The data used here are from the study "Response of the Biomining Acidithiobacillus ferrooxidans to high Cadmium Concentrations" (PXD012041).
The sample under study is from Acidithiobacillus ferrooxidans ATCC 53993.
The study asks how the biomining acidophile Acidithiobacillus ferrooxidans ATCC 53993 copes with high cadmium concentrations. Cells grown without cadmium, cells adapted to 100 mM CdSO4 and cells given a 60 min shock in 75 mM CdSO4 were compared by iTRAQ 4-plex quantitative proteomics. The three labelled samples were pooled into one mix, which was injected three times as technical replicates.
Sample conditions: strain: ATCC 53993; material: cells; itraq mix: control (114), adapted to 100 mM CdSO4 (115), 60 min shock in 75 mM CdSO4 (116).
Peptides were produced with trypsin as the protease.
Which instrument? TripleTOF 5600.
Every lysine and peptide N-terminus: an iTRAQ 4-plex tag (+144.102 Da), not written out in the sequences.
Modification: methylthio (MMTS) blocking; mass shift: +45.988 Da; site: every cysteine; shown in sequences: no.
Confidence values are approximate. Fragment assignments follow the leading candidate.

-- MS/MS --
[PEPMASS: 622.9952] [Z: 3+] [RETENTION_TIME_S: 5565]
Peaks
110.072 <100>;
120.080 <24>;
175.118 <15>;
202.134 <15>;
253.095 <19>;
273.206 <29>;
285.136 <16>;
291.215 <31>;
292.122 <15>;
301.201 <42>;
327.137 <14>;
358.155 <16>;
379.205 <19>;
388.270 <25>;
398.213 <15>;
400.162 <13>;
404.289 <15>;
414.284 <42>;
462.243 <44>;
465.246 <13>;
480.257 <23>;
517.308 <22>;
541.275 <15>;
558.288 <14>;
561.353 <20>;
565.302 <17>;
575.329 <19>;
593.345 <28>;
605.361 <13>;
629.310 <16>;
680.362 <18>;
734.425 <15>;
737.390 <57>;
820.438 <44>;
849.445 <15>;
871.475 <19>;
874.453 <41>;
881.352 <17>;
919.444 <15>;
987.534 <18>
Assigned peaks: 291.215 [y1]; 734.425 [y5]; 849.445 [y6]; 379.205 [b2]; 480.257 [b3]; 593.345 [b4]; 273.206 [y1-H2O]; 629.310 [y10-NH3^2]; 462.243 [b3-H2O]; 575.329 [b4-H2O]; 120.080 [F immonium]
Interpretation: SFTLPDNVDESNIK (highly likely)
Modified residues: only the fixed ones
Mass error: +1.2 ppm
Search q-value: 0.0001
Protein match: Hsp20/alpha crystallin family protein (DN052_15375, A0A2W1KDV3)
Position in protein: 104-117